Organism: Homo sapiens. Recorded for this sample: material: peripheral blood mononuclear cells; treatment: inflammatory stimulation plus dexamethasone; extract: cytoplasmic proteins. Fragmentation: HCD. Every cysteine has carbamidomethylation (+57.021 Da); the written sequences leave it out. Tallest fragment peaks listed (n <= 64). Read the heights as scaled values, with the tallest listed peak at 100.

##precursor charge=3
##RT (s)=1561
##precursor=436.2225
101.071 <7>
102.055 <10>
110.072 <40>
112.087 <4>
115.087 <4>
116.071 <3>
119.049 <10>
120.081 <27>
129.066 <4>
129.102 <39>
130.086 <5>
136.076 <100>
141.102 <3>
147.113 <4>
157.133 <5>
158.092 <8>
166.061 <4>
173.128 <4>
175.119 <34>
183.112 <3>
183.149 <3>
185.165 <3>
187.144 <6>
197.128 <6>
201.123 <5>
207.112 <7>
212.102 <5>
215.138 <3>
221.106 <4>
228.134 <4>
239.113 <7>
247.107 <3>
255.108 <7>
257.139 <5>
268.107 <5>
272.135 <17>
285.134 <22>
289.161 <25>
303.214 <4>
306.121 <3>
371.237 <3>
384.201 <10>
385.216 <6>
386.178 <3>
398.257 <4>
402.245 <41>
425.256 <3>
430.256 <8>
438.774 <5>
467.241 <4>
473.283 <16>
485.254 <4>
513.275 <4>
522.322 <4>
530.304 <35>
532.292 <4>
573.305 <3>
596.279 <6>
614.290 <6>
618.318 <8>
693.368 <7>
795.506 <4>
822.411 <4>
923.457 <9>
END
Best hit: VFHTEYGALNR 99%
Modifications: none
Precursor error: -0.7 ppm
Bond coverage: 8 of 10
Species: Homo sapiens
Fragment ions: 175.119 y1, 289.161 y2, 402.245 y3, 473.283 y4, 530.304 y5, 693.368 y6, 822.411 y7, 923.457 y8, 384.201 b3, 485.254 b4, 614.290 b5, 158.092 y1-NH3, 272.135 y2-NH3, 385.216 y3-NH3, 513.275 y5-NH3, 467.241 b4-H2O, 596.279 b5-H2O, 101.071 int GA-CO, 129.066 int GA, 228.134 int LN, 239.113 int HT, 257.139 int FH-CO, 285.134 int FH, 102.055 Imm-E, 110.072 Imm-H, 112.087 Imm-R-NH3, 120.081 Imm-F, 136.076 Imm-Y